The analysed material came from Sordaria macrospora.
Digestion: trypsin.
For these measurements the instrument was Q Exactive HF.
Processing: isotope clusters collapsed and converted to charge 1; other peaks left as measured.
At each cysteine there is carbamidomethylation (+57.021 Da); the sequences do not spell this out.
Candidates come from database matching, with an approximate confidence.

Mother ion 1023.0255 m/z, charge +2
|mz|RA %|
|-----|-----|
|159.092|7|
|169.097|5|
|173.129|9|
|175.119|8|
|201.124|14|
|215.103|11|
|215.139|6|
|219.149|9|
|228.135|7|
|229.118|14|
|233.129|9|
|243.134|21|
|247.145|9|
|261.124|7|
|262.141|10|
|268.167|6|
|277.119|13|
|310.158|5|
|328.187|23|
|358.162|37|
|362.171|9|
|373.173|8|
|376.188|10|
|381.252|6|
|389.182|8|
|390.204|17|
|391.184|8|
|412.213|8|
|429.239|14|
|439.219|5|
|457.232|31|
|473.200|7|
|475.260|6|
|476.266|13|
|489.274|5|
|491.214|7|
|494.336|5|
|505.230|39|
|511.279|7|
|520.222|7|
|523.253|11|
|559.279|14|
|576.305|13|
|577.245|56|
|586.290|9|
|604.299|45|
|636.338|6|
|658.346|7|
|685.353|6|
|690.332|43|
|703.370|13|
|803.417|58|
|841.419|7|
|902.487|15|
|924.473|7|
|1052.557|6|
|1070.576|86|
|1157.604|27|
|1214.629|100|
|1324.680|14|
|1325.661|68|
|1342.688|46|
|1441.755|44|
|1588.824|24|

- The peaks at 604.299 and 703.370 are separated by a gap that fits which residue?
  The spacing comes out at 99.071. That corresponds to valine (V), residue mass 99.068.

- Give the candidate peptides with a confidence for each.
  VDLEFVQGSPAVLLGEEDK, confident

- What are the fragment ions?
  262.141 -> y_2+; 391.184 -> y_3+; 520.222 -> y_4+; 577.245 -> y_5+; 690.332 -> y_6+; 803.417 -> y_7+; 902.487 -> y_8+; 1070.576 -> y_10+; 1157.604 -> y_11+; 1214.629 -> y_12+; 1342.688 -> y_13+; 1441.755 -> y_14+; 1588.824 -> y_15+; 215.103 -> b_2+; 328.187 -> b_3+; 457.232 -> b_4+; 604.299 -> b_5+; 703.370 -> b_6+; 373.173 -> y_3-H2O+; 1052.557 -> y_10-H2O+; 1324.680 -> y_13-H2O+; 1325.661 -> y_13-NH3+; 439.219 -> b_4-H2O+; 586.290 -> b_5-H2O+; 685.353 -> b_6-H2O+; 576.305 -> a_5+; 169.097 -> internal PA; 201.124 -> internal DL-CO; 215.139 -> internal LE-CO; 219.149 -> internal FV-CO; 228.135 -> internal VQ; 229.118 -> internal DL; 243.134 -> internal LE; 247.145 -> internal FV; 268.167 -> internal PAV; 277.119 -> internal EF; 358.162 -> internal DLE; 376.188 -> internal EFV; 381.252 -> internal PAVL; 390.204 -> internal LEF; 489.274 -> internal LEFV; 494.336 -> internal PAVLL; 505.230 -> internal DLEF

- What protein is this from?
  Phenylalanine--tRNA ligase alpha subunit (SMACR_09396, A0A8S8ZH54), residues 502 to 520.

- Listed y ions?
  y2, y3, y4, y5, y6, y7, y8, y10, y11, y12, y13, y14 and y15.

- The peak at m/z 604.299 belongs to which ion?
  The identity of the m/z 604.299 peak is b_5+: the first 5 residues (VDLEF), charge 1+.